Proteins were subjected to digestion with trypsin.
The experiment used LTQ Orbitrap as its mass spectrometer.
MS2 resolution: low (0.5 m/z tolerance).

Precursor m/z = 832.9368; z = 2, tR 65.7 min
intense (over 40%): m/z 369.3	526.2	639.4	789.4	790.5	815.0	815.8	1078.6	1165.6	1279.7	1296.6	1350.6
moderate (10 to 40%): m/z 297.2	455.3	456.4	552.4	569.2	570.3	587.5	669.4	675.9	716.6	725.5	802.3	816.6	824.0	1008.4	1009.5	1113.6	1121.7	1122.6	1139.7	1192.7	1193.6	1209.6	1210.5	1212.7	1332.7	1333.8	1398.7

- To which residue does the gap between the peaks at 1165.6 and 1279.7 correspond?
  Gap of 114.1 observed, consistent with residue mass 114.0 for asparagine (N).

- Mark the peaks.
  297.2,b3-H2O
455.3,y4
526.2,y5
569.2,b6-H2O
639.4,y6
675.9,y13^2
725.5,y14^2
824.0,precursor-H2O^2
1008.4,b10-H2O
1009.5,b10-NH3
1078.6,y10
1121.7,b11-H2O
1122.6,b11-NH3
1139.7,b11
1165.6,y11
1192.7,b12-H2O
1210.5,b12
1279.7,y12
1332.7,y13-H2O
1350.6,y13
1398.7,b14

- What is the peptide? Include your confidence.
  NTVANSPQTLLAGMNK(+6.02) (near certain, 99%)

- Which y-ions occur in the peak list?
  y4, y5, y6, y10, y11, y12, y13 and y14.

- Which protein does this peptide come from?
  ATP-binding cassette sub-family E member 1 (Abce1, P61222), residues 542 to 557.